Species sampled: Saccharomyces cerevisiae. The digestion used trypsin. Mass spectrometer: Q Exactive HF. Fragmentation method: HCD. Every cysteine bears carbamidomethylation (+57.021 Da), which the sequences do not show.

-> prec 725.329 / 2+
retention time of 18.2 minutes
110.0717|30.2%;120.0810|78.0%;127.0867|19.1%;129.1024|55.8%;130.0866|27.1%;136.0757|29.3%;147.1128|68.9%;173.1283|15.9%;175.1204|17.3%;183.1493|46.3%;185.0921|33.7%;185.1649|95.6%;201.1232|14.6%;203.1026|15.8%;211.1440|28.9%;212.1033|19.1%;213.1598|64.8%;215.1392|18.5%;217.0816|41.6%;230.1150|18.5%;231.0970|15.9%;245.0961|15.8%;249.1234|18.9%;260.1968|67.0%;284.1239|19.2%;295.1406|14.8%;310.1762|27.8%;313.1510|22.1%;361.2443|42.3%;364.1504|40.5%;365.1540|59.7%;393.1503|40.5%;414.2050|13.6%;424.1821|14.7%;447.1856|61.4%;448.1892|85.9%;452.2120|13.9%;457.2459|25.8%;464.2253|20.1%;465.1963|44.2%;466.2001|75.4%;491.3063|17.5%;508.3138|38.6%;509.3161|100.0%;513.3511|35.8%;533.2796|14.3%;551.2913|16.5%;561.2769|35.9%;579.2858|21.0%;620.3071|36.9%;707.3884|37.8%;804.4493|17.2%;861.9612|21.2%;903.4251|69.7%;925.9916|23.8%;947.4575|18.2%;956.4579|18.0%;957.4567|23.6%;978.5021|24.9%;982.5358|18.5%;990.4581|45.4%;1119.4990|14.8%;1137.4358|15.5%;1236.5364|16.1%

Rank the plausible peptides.
  AGTTESPGEYFYK, 99%

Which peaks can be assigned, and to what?
120.0810 → immonium F
129.1024 → y1-H2O
130.0866 → y1-NH3
136.0757 → immonium Y
147.1128 → y1
212.1033 → b3-H2O
230.1150 → b3
284.1239 → internal PGE
310.1762 → y2
313.1510 → b4-H2O
447.1856 → internal PGEY
452.2120 → y7^2+
457.2459 → y3
620.3071 → y4
903.4251 → y7
990.4581 → y8
1119.4990 → y9

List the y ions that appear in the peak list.
y1, y2, y3, y4, y7, y8 and y9.

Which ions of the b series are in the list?
b3.

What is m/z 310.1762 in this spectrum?
m/z 310.1762 is assigned as y2, that is, the last 2 residues (YK), charge 1+.

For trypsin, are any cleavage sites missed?
None were missed.